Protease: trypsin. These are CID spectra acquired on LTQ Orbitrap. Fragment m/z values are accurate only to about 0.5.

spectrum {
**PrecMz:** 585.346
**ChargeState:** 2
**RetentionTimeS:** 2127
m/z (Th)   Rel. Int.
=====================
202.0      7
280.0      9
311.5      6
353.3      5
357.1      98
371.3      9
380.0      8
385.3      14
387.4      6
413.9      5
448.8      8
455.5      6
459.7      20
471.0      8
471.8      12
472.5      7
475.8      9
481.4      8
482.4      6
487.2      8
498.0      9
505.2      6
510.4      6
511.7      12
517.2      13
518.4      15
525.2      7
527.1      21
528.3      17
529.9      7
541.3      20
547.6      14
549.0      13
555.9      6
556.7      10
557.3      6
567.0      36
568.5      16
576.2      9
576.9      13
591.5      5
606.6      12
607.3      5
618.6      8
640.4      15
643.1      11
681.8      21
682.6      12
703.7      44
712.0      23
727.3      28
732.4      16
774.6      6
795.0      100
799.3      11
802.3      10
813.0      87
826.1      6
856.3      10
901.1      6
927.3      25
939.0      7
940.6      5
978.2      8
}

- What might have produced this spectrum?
  ELAESLGIPLK, near certain, 98%

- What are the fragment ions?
  357.1 y3
527.1 y5
529.9 b5
576.2 prec-H2O²⁺
640.4 y6
643.1 b6
727.3 y7
813.0 b8
856.3 y8
927.3 y9

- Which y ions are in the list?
  y3, y5, y6, y7, y8 and y9.

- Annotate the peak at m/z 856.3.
  m/z 856.3: y8, the last 8 residues (ESLGIPLK), charge 1+.